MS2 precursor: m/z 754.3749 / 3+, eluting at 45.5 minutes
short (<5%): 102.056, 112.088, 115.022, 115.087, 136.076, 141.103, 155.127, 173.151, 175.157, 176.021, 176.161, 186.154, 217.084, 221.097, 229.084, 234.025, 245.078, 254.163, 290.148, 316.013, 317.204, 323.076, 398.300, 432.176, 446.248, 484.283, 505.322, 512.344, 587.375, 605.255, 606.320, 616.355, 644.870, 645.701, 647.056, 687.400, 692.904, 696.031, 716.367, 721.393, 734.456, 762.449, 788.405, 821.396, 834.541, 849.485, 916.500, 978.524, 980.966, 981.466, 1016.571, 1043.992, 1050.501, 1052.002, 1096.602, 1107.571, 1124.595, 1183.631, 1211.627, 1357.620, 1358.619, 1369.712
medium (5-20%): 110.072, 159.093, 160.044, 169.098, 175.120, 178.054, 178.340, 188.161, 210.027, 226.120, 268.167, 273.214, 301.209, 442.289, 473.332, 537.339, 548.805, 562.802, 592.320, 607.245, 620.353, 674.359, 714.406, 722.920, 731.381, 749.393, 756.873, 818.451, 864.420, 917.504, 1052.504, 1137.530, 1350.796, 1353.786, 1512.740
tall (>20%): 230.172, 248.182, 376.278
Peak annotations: {"376.28": "y1+", "620.35": "y3+", "749.39": "y4+", "864.42": "y5+", "1050.50": "y6+", "1137.53": "y7+", "980.97": "y14++", "301.21": "b1+", "1124.60": "b8+", "562.80": "b8++", "1211.63": "b9+", "606.32": "b9++", "1512.74": "b11+", "756.87": "b11++", "821.40": "b12++", "731.38": "y4-H2O+", "537.34": "b3-NH3+", "317.20": "b4-H2O++", "762.45": "b5-NH3+", "849.49": "b6-NH3+", "978.52": "b7-NH3+", "1107.57": "b8-NH3+", "273.21": "a1+", "1096.60": "a8+", "1183.63": "a9+", "102.06": "immonium E", "112.09": "immonium R-NH3", "159.09": "immonium W", "230.17": "whole tag", "981.47": "y14++ iso1"}
Shortlist:
- [TMT6plex]-APRPQSEESWDEEDK[TMT6plex] (almost certain, 98%)
PTMs: a TMT 6/10/11-plex tag on the N-terminus and a TMT 6/10/11-plex tag on K15
Precursor mass error: +0.7 ppm
Explained intensity: 37%
Backbone bonds with an ion: 7 of 14
Species: Homo sapiens

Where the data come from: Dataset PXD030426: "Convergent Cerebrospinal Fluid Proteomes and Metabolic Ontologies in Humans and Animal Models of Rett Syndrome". Species in the dataset: Homo sapiens and Rattus norvegicus. enzyme=trypsin. Instrument: Orbitrap Fusion Lumos; fragmentation: HCD.